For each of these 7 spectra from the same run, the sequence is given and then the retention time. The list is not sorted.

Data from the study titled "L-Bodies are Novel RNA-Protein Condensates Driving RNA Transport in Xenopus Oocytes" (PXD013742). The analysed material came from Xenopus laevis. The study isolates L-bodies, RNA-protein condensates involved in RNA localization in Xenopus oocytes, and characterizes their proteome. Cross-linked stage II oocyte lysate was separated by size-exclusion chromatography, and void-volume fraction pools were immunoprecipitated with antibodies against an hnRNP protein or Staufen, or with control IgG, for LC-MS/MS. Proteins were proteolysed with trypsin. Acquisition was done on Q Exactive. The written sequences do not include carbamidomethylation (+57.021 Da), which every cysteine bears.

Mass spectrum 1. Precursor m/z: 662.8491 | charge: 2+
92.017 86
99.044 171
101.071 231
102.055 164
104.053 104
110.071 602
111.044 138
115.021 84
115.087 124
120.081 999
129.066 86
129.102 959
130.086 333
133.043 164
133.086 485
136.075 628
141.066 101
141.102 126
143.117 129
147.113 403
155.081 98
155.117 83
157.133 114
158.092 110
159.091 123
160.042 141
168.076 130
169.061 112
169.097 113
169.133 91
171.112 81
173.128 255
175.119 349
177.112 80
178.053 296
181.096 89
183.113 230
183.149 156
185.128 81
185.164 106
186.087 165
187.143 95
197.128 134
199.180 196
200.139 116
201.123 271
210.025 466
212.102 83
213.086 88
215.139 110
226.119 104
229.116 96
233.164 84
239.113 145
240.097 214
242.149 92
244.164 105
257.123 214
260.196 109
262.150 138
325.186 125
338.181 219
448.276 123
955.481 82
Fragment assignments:
mz,ion
147.11,y1 +K
260.20,y2 +I
448.28,y4 +ST
955.48,y8
186.09,b2 +QG
257.12,b3 +A
129.10,y1-H2O
130.09,y1-NH3
168.08,b2-H2O
169.06,b2-NH3
239.11,b3-H2O
240.10,b3-NH3
101.07,a1
158.09,a2
242.15,int. GAL
120.08,Imm-F
133.04,Imm-C(cam)
Peptide: QGALSCFLSTIK
Chance of being right: 99%
Eluted at 51.6 min

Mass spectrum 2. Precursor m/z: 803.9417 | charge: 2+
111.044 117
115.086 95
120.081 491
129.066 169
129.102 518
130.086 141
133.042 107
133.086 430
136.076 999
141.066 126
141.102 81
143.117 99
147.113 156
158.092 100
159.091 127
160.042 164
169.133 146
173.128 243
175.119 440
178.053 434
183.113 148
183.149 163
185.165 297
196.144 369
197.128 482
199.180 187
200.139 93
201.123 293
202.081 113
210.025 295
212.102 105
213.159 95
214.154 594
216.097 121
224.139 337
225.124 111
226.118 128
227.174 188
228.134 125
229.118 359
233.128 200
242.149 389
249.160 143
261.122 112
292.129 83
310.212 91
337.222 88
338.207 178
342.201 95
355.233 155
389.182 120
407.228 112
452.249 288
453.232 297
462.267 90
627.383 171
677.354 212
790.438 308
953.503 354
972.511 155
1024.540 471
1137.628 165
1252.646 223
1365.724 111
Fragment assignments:
mz,ion
175.12,y1 +R
462.27,y4 +SSI
677.35,y6 +NT
790.44,y7 +L
953.50,y8 +Y
1024.54,y9 +A
1137.63,y10 +I
1252.65,y11 +D
1365.72,y12 +I
242.15,b2 +QL
355.23,b3 +I
158.09,y1-NH3
224.14,b2-H2O
225.12,b2-NH3
337.22,b3-H2O
338.21,b3-NH3
452.25,b4-H2O
453.23,b4-NH3
214.15,a2
173.13,int. SI-CO
183.11,int. SI-H2O
199.18,int. LI-CO
200.14,int. LN-CO
201.12,int. SI
216.10,int. NT
227.17,int. LI
228.13,int. LN
229.12,int. ID
342.20,int. LID
136.08,Imm-Y
Peptide: QLIDIAYLNTSSIR
Chance of being right: 99%
Eluted at 53.5 min

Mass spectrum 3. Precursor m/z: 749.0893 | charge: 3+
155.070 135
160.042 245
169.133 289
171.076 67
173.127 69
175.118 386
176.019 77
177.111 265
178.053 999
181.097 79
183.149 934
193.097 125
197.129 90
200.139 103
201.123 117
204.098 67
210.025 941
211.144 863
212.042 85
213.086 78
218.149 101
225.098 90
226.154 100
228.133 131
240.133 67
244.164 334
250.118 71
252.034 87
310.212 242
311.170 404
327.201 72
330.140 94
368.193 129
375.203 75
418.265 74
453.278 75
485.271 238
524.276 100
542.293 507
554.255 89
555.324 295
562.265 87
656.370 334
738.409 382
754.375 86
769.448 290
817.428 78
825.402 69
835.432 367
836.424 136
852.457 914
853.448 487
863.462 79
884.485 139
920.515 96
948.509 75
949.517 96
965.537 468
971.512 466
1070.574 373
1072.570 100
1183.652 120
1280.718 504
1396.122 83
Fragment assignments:
mz,ion
218.15,y2 +AK
418.27,y4 +SI
555.32,y5 +H
656.37,y6 +T
769.45,y7 +L
884.49,y8 +D
971.51,y9 +S
1070.57,y10 +V
1183.65,y11 +L
1280.72,y12 +P
485.27,b5
542.29,b6 +G
738.41,b8 +PV
852.46,b9 +N
965.54,b10 +I
200.14,y2-H2O
201.12,y2-NH3
240.13,b2-H2O
524.28,b6-H2O
311.17,b7-H2O^2+
835.43,b9-NH3
948.51,b10-NH3
169.13,int. PV-CO
183.15,int. IP-CO
197.13,int. PV
211.14,int. IP
225.10,int. HS
228.13,int. NI
310.21,int. PLV
327.20,int. VNI
368.19,int. GPVN
Peptide: KEGGLGPVNIPLVSDLTHSIAK
Chance of being right: 99%
Eluted at 56.2 min

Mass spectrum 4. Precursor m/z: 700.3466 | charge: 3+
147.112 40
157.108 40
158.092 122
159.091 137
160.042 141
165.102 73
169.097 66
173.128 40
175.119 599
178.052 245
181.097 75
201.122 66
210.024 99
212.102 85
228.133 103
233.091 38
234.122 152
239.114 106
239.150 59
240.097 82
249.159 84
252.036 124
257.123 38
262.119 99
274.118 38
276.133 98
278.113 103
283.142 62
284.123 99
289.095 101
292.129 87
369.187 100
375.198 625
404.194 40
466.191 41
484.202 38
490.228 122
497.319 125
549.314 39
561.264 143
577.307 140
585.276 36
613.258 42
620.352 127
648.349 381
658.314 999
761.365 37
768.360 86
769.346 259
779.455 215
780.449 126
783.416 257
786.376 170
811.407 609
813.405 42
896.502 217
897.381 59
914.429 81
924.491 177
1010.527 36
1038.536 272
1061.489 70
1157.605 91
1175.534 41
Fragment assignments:
mz,ion
175.12,y1 +R
375.20,y3 +AE
490.23,y4 +D
561.26,y5 +A
658.31,y6 +P
786.38,y7 +Q
914.43,y8 +Q
1061.49,y9 +F
1175.53,y10 +N
577.31,b5
648.35,b6 +A
811.41,b7 +Y
924.49,b8 +I
1038.54,b9 +N
157.11,y1-H2O
158.09,y1-NH3
768.36,y7-H2O
769.35,y7-NH3
549.31,a5
620.35,a6
783.42,a7
896.50,a8
169.10,int. PA
173.13,int. SL-CO
201.12,int. SL
228.13,int. IN
234.12,int. NF-CO
257.12,int. QQ
262.12,int. NF
276.13,int. FQ
284.12,int. PAD
292.13,int. GYA
404.19,int. FQQ
484.20,int. PADAE
Peptide: RSLGYAYINFQQPADAER
Chance of being right: 99%
Eluted at 40.0 min

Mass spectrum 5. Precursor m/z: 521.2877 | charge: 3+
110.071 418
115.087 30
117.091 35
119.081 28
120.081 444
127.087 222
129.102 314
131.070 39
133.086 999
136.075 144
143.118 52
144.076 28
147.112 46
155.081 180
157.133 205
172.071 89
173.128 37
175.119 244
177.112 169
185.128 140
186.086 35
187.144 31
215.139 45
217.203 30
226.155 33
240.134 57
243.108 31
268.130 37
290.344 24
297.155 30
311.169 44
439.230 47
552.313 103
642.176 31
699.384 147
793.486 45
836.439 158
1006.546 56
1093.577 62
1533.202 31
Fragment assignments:
mz,ion
175.12,y1 +R
439.23,y3 +YT
552.31,y4 +I
699.38,y5 +F
836.44,y6 +H
1006.55,y8 +GI
1093.58,y9 +S
185.13,b2 +IA
157.13,a2
144.08,int. NG-CO
172.07,int. NG
186.09,int. AN
243.11,int. ANG
110.07,Imm-H
120.08,Imm-F
136.08,Imm-Y
Peptide: IANGLSGIHFIYTR
Chance of being right: 99%
Eluted at 42.6 min

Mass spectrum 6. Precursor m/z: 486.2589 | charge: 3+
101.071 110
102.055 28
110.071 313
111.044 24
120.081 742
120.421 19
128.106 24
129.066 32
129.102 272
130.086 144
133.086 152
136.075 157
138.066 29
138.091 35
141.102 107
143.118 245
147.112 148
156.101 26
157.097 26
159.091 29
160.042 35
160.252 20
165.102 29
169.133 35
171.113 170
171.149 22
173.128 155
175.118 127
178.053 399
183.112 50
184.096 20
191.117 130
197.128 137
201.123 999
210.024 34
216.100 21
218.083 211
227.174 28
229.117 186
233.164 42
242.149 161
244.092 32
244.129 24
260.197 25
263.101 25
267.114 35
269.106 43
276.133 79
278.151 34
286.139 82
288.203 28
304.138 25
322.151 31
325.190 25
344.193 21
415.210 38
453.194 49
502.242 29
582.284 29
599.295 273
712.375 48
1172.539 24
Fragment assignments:
mz,ion
147.11,y1 +K
278.15,y2 +M
415.21,y3 +H
502.24,y4 +S
599.30,y5 +P
712.38,y6 +I
229.12,b2 +DL
286.14,b3 +G
129.10,y1-H2O
130.09,y1-NH3
201.12,a2
143.12,int. LG-CO
171.11,int. LG
242.15,int. QI
269.11,int. HM
276.13,int. FQ
304.14,int. PSH-H2O
322.15,int. PSH
101.07,Imm-Q
110.07,Imm-H
120.08,Imm-F
Peptide: DLGLAFQIPSHMK
Chance of being right: 99%
Eluted at 48.0 min

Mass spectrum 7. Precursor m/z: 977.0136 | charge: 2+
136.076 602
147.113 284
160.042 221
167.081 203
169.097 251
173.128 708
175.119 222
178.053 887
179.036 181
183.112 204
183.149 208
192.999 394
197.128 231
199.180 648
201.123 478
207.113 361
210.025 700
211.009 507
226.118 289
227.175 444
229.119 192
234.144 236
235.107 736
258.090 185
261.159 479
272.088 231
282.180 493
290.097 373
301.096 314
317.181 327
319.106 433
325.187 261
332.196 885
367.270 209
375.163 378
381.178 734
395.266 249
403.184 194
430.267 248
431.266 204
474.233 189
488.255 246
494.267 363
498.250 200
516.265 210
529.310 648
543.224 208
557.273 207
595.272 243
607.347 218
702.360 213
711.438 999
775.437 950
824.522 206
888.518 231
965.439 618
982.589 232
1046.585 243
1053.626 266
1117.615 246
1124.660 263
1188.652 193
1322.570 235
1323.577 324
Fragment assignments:
mz,ion
147.11,y1 +K
234.14,y2 +S
381.18,y3 +M[Oxidation]
494.27,y4 +I
607.35,y5 +L
775.44,y7 +PA
888.52,y8 +L
1046.59,y10 +SA
1117.62,y11 +A
1188.65,y12 +A
235.11,b2 +YA
317.18,y3-CH4SO
430.27,y4-CH4SO
711.44,y7-CH4SO
824.52,y8-CH4SO
982.59,y10-CH4SO
1053.63,y11-CH4SO
1124.66,y12-CH4SO
207.11,a2
282.18,int. ALP
301.10,int. CSA-H2O
319.11,int. CSA
395.27,int. LPAL
136.08,Imm-Y
Peptide: YAVCSALAASALPALIM[Oxidation]SK
Chance of being right: 99%
Eluted at 57.7 min